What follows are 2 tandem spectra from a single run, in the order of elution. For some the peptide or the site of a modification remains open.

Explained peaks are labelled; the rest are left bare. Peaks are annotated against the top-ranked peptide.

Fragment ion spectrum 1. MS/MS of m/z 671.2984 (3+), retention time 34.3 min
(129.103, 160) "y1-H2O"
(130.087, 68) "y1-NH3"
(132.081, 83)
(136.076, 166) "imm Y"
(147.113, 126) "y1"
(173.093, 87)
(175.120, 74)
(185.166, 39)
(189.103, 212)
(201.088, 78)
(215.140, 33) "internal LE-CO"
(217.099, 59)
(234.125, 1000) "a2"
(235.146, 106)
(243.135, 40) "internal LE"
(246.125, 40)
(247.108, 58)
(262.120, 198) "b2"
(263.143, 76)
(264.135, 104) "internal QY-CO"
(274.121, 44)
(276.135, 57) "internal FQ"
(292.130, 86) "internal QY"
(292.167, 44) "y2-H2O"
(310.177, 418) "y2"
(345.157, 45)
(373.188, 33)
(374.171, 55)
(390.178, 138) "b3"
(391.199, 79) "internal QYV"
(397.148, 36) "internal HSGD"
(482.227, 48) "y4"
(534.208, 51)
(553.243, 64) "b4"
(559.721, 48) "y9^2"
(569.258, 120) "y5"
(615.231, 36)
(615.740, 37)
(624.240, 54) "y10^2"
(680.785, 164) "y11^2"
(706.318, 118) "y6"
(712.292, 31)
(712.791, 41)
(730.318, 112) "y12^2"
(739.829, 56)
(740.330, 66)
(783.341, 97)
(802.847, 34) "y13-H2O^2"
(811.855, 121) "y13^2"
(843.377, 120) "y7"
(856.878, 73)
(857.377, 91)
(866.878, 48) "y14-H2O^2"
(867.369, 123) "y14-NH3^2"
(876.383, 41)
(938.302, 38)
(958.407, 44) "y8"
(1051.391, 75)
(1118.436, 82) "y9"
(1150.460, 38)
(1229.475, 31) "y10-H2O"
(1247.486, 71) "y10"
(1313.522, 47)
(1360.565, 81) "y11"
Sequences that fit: {"[Carbamidomethyl]-GFQYVLEC[Carbamidomethyl]DHHSGDYK": "unlikely"}

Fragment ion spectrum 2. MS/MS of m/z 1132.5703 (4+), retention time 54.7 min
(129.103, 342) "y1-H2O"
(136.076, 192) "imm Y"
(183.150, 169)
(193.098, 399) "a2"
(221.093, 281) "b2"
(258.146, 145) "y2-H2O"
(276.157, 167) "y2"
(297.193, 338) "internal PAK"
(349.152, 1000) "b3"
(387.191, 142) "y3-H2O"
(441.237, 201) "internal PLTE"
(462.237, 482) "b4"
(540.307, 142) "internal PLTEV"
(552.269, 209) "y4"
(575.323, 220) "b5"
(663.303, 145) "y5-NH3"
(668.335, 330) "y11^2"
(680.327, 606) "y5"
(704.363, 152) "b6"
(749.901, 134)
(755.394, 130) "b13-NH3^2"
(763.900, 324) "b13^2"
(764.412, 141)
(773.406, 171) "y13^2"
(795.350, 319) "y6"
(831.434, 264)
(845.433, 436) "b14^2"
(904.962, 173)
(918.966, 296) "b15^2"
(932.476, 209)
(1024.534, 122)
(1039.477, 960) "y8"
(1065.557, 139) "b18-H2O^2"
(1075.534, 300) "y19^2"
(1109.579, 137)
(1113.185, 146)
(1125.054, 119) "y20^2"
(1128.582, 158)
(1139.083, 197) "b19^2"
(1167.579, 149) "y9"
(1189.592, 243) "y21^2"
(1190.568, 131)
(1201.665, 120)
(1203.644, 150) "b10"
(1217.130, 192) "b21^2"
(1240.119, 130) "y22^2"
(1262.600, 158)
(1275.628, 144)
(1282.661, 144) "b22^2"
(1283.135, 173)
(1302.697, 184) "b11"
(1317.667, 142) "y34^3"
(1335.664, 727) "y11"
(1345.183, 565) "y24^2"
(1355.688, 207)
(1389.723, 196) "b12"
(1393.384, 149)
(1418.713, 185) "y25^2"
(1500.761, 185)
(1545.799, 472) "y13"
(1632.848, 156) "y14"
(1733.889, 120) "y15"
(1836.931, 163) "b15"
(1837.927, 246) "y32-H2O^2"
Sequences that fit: {"GYQLLEEEKIVSHYFPLTEVGMVETSPLPAKPFN[Deamidated]QFEEK via the M+2 peak": "probable"}

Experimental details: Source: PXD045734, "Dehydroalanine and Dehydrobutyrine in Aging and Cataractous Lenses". Source organism: Homo sapiens. The study quantifies dehydroalanine and dehydrobutyrine modifications on human lens proteins as a function of donor age and age-related nuclear cataract. Lenses from donors of different age groups, with or without cataract, were dissected into regions and fractionated by solubility before label-free proteomics. The sample: material: lens fiber cells; extract: urea-insoluble fraction; lens region: inner nucleus. Proteolytic enzyme: trypsin. Measured on Q Exactive (HCD).